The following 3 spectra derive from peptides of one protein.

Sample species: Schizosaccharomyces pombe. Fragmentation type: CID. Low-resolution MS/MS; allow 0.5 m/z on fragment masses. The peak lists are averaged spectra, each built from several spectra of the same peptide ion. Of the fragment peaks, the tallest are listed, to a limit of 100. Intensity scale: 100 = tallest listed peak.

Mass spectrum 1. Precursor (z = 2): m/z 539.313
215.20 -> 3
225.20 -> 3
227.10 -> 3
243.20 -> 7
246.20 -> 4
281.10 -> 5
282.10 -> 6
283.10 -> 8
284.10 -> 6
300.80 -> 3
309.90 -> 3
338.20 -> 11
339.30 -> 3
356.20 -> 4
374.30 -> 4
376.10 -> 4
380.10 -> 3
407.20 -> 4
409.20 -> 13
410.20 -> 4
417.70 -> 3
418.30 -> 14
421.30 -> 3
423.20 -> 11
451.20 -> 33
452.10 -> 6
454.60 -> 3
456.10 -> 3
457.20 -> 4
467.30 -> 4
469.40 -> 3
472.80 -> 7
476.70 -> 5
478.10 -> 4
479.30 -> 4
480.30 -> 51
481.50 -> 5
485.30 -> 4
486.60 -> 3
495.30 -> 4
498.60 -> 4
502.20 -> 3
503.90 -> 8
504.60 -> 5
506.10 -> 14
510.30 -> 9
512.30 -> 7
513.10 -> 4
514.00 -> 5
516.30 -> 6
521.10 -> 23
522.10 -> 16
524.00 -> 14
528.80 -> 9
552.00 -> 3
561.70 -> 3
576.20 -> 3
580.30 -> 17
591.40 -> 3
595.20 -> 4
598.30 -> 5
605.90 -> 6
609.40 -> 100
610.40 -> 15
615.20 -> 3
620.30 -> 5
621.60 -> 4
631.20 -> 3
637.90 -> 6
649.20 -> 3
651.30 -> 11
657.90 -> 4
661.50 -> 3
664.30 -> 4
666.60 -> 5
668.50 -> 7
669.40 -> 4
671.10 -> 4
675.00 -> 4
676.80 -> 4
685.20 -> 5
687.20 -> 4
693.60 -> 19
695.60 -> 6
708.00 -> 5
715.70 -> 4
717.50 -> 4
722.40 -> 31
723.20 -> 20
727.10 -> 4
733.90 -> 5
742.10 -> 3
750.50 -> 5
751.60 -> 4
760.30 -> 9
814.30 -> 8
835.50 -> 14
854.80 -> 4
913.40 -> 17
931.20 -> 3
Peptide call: ELLLEAYVK
Match confidence: confident
Fragment annotation:
  246.20 y2 +VK
  409.20 y3 +Y
  480.30 y4 +A
  609.40 y5 +E
  722.40 y6 +L
  835.50 y7 +L
  418.30 y7^2
  243.20 b2 +EL
  356.20 b3 +L
  469.40 b4 +L
  598.30 b5 +E
  225.20 b2-H2O
  338.20 b3-H2O
  451.20 b4-H2O
  580.30 b5-H2O
  651.30 b6-H2O
  215.20 a2
  410.20 y3 M+1
  452.10 b4-H2O M+1
  610.40 y5 M+1

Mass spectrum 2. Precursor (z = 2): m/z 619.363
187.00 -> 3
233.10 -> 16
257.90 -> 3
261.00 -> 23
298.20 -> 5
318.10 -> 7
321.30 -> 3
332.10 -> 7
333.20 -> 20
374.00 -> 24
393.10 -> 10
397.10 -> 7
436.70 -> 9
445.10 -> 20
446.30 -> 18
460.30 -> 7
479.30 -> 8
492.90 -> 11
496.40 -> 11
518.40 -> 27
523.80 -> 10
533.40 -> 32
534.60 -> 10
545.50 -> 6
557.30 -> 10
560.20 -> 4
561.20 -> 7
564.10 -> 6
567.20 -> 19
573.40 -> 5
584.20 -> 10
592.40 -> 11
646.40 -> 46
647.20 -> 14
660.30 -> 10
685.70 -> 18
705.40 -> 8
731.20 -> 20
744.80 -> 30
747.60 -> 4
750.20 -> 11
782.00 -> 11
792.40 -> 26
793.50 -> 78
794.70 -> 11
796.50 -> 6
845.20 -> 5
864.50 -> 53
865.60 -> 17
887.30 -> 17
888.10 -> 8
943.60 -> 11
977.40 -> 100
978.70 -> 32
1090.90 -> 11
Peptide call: FLLAFISIGEK
Match confidence: confident
Fragment annotation:
  333.20 y3 +GEK
  533.40 y5 +SI
  646.40 y6 +I
  793.50 y7 +F
  864.50 y8 +A
  977.40 y9 +L
  1090.90 y10 +L
  261.00 b2 +FL
  445.10 b4 +LA
  592.40 b5 +F
  705.40 b6 +I
  792.40 b7 +S
  233.10 a2
  534.60 y5 M+1
  865.60 y8 M+1

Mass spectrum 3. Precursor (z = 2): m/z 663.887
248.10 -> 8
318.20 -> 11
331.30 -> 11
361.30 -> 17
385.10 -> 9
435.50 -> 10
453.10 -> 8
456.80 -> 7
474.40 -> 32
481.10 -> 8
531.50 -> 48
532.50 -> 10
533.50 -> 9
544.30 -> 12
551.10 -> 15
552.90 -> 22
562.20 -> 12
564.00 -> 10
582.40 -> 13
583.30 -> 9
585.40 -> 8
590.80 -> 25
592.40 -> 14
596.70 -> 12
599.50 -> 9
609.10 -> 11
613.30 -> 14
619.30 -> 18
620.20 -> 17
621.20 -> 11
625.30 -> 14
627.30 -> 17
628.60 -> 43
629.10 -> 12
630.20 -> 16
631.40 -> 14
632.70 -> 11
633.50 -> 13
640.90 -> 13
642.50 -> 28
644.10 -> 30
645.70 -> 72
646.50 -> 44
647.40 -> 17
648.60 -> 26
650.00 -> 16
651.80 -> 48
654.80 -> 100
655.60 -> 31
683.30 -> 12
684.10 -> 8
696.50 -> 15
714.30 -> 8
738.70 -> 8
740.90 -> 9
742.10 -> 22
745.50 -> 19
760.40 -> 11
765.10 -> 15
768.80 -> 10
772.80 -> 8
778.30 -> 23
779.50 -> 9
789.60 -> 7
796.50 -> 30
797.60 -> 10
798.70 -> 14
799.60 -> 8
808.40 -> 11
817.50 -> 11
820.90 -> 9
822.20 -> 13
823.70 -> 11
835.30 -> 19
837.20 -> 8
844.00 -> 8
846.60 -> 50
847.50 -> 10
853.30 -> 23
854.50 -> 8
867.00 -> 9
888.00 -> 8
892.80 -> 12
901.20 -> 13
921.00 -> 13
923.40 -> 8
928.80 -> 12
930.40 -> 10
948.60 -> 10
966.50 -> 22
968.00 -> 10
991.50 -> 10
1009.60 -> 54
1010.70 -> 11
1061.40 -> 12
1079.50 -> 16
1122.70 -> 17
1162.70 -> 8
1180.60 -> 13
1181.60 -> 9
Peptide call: GFLYTTIGLLTK
Match confidence: confident
Fragment annotation:
  248.10 y2 +TK
  361.30 y3 +L
  474.40 y4 +L
  531.50 y5 +G
  745.50 y7 +TI
  846.60 y8 +T
  1009.60 y9 +Y
  1122.70 y10 +L
  318.20 b3 +GFL
  582.40 b5 +YT
  683.30 b6 +T
  796.50 b7 +I
  966.50 b9 +GL
  1180.60 b11 +LT
  948.60 b9-H2O
  1162.70 b11-H2O
  654.80 precursor-H2O^2
  532.50 y5 M+1
  797.60 b7 M+1
  847.50 y8 M+1
  1010.70 y9 M+1
  1181.60 b11 M+1

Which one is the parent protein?
Proteasome component ecm29 (ecm29, Q9P7H8).